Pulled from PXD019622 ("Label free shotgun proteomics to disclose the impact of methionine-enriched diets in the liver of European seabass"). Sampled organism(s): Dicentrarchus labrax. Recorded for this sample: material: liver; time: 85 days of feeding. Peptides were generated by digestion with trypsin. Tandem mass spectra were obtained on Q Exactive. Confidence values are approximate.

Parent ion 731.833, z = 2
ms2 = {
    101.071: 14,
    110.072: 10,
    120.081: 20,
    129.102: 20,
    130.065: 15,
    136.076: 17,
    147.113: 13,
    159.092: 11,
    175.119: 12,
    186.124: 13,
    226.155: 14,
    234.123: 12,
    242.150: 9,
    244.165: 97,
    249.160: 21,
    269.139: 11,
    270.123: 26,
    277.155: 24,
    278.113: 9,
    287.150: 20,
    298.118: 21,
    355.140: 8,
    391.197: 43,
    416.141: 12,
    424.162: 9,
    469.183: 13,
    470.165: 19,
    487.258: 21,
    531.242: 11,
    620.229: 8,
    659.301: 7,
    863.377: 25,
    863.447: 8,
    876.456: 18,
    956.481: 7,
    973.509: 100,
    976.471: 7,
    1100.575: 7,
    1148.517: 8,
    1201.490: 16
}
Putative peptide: QWGDIGFQGDDPK
Match probability: 99%
Formula: C65H91N17O22
Protein match: ELMO/CED-12 domain containing 2 (A0A8P4KJW7)
Residues: 219-231
Neutral mass: 1461.651 Da
Stretches of unproven order: Q1-W2, G3-D4, G6-F7, G9-D11
Explained peaks:
- a1, 101.07
- Imm-F, 120.08
- y1-H2O, 129.10
- y1, 147.11
- Imm-W, 159.09
- y2-H2O, 226.16
- y2, 244.17
- a2, 287.15
- b2-NH3, 298.12
- b3-NH3, 355.14
- int(QGDD), 416.14
- b4-H2O, 469.18
- b4-NH3, 470.17
- y5, 531.24
- y6, 659.30
- y8, 863.38
- y9, 976.47
- y11, 1148.52
- b11-H2O, 1201.49